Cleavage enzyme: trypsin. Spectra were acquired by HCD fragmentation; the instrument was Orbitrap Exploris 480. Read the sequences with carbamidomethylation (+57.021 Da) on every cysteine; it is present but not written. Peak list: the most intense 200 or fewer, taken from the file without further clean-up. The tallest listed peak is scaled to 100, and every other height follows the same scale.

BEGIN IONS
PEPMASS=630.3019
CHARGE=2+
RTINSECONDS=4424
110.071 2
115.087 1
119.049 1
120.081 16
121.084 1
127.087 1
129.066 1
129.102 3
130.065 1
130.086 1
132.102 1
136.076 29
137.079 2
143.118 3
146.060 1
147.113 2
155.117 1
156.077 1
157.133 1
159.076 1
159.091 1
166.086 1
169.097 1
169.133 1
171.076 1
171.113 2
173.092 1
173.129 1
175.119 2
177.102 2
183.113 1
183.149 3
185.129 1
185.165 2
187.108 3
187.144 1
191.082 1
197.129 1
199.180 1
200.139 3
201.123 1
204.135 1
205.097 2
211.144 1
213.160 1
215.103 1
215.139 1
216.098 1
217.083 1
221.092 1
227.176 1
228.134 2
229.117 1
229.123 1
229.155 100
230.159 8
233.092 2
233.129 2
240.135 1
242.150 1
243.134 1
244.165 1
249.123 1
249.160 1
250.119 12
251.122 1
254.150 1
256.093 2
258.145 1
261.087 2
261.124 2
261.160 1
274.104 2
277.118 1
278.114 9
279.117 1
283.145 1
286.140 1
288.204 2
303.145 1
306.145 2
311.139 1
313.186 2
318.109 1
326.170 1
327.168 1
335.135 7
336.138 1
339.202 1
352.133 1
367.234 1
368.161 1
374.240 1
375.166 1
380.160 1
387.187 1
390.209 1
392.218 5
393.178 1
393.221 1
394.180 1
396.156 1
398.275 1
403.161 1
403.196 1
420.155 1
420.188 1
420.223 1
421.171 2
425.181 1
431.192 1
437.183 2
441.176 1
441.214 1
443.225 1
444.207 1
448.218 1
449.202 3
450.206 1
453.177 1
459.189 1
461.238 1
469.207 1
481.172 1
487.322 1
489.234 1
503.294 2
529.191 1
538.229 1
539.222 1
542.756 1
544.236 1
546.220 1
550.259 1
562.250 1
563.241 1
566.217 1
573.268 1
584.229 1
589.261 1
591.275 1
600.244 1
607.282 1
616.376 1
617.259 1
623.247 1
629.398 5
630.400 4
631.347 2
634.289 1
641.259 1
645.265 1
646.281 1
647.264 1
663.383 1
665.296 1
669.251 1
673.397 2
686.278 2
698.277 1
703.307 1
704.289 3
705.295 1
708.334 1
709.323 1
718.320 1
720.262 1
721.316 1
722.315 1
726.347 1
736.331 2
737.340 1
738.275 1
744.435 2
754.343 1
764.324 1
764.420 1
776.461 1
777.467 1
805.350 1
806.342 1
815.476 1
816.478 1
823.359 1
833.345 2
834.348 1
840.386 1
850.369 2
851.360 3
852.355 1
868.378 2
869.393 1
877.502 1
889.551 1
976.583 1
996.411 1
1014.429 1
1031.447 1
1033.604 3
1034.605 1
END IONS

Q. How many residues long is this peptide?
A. Its length is 11 residues.

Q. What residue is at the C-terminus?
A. It is leucine or isoleucine (L/I).

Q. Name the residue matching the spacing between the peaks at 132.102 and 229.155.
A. The residue mass of proline (P) is 97.053, which matches the gap of 97.053.

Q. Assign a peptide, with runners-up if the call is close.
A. NYGLDTGFYPL
Probability correct: 99%

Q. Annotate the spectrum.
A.
132.102: y1
229.155: y2
392.218: y3
278.114: b2
335.135: b3
448.218: b4
563.241: b5
721.316: b7
868.378: b8
1031.447: b9
211.144: y2-H2O
261.087: b2-NH3
318.109: b3-NH3
431.192: b4-NH3
546.220: b5-NH3
646.281: b6-H2O
647.264: b6-NH3
703.307: b7-H2O
704.289: b7-NH3
850.369: b8-H2O
851.360: b8-NH3
1014.429: b9-NH3
250.119: a2
420.223: a4
840.386: a8
143.118: GL-CO internal
159.076: TG internal
171.113: GL internal
177.102: GF-CO internal
201.123: LD-CO internal
205.097: GF internal
217.083: DT internal
221.092: YG internal
229.117: LD internal
233.129: YP-CO internal
256.093: DTG-H2O internal
261.124: YP internal
274.104: DTG internal
283.145: FY-CO internal
286.140: GLD internal
306.145: TGF internal
311.139: FY internal
368.161: GFY internal
387.187: GLDT internal
421.171: DTGF internal
449.202: YGLD internal
469.207: TGFY internal
120.081: Imm-F
136.076: Imm-Y
121.084: Imm-F 13C
137.079: Imm-Y 13C
230.159: y2 13C
251.122: a2 13C
279.117: b2 13C
336.138: b3 13C
393.221: y3 13C
450.206: YGLD internal 13C
705.295: b7-NH3 13C
722.315: b7 13C